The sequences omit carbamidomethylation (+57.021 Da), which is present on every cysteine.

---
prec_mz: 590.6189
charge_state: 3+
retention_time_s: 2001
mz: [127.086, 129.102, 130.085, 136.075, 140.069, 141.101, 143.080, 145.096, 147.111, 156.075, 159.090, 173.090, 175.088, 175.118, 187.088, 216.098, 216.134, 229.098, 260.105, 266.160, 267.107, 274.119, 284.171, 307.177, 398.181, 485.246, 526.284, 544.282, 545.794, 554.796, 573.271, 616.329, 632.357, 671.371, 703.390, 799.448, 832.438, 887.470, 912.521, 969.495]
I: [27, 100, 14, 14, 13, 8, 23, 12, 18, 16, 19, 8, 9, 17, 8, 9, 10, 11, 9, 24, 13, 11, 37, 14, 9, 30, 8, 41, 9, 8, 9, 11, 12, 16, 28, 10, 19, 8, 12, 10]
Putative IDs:
1. AAMMQEHTAAALPYHK (90%)
Chemical formula: C77H120N22O22S2
Calculated mass: 1768.8389 Da
Organism: Nitrospira moscoviensis
Annotation: 129.102 (y_1-H2O), 130.085 (y_1-NH3), 136.075 (immonium Y), 143.080 (b_2), 147.111 (y_1), 266.160 (y_2-H2O), 274.119 (b_3), 284.171 (y_2), 398.181 (int PYH), 544.282 (y_4), 545.794 (y_10-H2O++), 554.796 (y_10++), 799.448 (y_7)

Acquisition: Species of origin: Nitrospira moscoviensis. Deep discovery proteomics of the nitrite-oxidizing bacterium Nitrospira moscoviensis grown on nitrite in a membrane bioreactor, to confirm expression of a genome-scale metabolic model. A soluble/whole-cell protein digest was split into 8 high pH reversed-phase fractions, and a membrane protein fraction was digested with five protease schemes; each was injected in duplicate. Recorded for this sample: run type: fraction series; strain: M-1; genome: NZ_CP011801.1; material: cells; medium: NOB mineral salts medium with nitrite; setting: membrane bioreactor, steady state; extract: soluble protein fraction, high pH reversed-phase fractionated; fraction: high pH fraction 4. The proteins were cleaved with trypsin. For these measurements the instrument was Q Exactive.